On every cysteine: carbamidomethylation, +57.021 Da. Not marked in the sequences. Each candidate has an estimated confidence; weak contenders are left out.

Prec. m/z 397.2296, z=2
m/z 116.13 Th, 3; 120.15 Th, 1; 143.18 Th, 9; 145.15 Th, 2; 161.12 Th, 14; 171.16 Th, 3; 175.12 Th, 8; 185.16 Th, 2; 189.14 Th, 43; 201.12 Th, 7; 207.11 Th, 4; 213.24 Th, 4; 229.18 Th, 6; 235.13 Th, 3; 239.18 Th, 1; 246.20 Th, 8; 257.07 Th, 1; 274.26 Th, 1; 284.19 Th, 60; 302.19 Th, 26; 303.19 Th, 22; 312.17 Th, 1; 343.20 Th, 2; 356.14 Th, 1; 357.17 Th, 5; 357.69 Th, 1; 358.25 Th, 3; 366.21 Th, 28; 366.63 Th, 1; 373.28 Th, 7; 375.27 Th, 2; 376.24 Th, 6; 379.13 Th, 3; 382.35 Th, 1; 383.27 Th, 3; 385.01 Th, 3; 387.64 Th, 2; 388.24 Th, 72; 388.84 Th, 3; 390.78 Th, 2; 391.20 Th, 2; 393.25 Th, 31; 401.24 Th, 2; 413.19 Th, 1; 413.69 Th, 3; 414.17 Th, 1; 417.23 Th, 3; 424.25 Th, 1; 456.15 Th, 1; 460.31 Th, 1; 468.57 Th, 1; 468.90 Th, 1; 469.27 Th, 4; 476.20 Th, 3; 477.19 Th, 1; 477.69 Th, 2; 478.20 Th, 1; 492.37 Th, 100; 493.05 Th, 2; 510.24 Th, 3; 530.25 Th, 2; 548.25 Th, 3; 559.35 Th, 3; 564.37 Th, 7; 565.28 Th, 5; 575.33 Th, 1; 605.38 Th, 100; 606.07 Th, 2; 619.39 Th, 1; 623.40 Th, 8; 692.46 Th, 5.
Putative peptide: TSIVFAR
Certainty: secure
Lower-ranked matches: nothing close
Modifications: none
Error: -6.0 ppm
Matched intensity: 74%
Source protein: Mg-protoporphyrin IX chelatase (AB1Y20_000090, A0AB34K4W5)
Order not fixed by the main ion series: none
Annotation:
m/z 492.37: y(4)
m/z 605.38: y(5)
m/z 388.24: prec-H2O²⁺
m/z 284.19: b(3)-H2O
m/z 189.14: b(2)
m/z 393.25: y(3)
m/z 302.19: b(3)
m/z 161.12: a(2)
m/z 175.12: y(1)
m/z 246.20: y(2)
m/z 373.28: a(4)
m/z 229.18: y(2)-NH3
m/z 376.24: y(3)-NH3
m/z 692.46: y(6)
m/z 171.16: b(2)-H2O
m/z 383.27: b(4)-H2O
m/z 548.25: b(5)
m/z 401.24: b(4)

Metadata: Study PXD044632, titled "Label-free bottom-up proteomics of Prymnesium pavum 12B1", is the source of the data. The specimen is from Prymnesium parvum. The protease here was trypsin. Precursors were fragmented using CID; instrument: Orbitrap Fusion. MS2 resolution: low (0.5 m/z tolerance).